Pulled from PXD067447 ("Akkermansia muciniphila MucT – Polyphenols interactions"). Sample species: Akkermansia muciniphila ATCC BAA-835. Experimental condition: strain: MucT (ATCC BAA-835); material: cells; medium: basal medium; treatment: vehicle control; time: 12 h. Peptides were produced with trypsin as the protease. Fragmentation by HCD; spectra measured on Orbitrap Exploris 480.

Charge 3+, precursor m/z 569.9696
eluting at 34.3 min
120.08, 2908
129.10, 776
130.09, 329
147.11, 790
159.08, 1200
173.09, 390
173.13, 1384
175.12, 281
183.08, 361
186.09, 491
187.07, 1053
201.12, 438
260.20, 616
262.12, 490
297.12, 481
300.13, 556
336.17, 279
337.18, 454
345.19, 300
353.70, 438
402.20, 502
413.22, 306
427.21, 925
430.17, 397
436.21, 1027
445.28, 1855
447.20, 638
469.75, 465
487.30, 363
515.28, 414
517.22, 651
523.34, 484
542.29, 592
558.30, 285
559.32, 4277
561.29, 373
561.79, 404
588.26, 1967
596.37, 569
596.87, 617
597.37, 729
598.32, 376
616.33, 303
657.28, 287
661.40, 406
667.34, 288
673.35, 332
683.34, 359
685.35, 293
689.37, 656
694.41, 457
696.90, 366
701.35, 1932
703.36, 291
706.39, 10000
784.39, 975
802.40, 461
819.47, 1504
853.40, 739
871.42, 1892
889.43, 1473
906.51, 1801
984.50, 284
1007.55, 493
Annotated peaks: 147.11 is y_1 +K, 260.20 is y_2 +I, 445.28 is y_4 +GQ, 559.32 is y_5 +N, 706.39 is y_6 +F, 353.70 is y_6++, 819.47 is y_7 +I, 906.51 is y_8 +S, 1007.55 is y_9 +T, 187.07 is b_2 +DA, 402.20 is b_4 +SK, 517.22 is b_5 +D, 588.26 is b_6 +A, 701.35 is b_7 +L, 889.43 is b_9 +TS, 129.10 is y_1-H2O, 130.09 is y_1-NH3, 542.29 is y_5-NH3, 345.19 is y_6-NH3++, 683.34 is b_7-H2O, 784.39 is b_8-H2O, 871.42 is b_9-H2O, 436.21 is b_9-H2O++, 984.50 is b_10-H2O, 159.08 is a_2, 673.35 is a_7, 173.13 is int. SI-CO, 186.09 is int. GQ, 201.12 is int. SI, 262.12 is int. FN, 413.22 is int. NGQI, 447.20 is int. FNGQ, 120.08 is imm(F)
Suggested sequence: DASKDALTSIFNGQIK (prob. 99%)
Calculated monoisotopic mass: 1706.8839 Da
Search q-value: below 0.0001
Taxon: Akkermansia muciniphila
Precursor neutral mass: 1706.887 Da